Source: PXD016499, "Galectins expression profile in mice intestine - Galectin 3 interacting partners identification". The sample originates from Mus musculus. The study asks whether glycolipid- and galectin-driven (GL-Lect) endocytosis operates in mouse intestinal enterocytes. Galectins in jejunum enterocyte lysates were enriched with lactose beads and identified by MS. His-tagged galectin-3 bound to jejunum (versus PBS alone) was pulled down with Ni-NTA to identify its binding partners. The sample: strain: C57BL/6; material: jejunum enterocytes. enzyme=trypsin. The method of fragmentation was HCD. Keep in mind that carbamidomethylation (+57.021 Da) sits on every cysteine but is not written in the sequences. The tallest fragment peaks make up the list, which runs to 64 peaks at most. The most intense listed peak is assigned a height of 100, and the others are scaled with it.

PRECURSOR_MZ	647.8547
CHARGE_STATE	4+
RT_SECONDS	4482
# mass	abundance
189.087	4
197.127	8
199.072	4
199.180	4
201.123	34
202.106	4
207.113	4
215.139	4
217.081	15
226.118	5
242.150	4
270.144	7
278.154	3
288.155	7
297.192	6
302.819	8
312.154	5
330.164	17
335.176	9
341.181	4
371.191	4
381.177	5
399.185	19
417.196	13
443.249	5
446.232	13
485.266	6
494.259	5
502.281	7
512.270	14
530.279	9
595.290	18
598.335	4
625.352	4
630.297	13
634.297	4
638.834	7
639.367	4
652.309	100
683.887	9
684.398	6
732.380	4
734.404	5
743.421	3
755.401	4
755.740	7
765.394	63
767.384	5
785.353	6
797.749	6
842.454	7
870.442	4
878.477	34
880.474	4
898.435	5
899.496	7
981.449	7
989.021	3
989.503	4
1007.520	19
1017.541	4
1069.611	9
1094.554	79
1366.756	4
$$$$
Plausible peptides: {"AGPVLSVSHGM(+15.99)GIPSIGIM(+15.99)LHELIK": 0.90}
Modifications: oxidation on M11 and oxidation on M19 | Formula: C115H194N30O33S2 | Monoisotopic mass: 2587.3866 Da | Intensity explained: 8% | Cleavages seen: 7 of 24 | Observed mass: 2587.390 Da | Order not fixed by the main ion series: A1-P3, L5-G10, M11-I13, P14-I16, G17-I18, M19-L20, H21-K25
Ions assigned: 683.89 y12(2+); 1069.61 y9; 899.50 y7; 755.74 y21(3+) M+1; 842.45 y15(2+); 226.12 b3; 1366.76 y12; 639.37 y5; 755.40 y21(3+)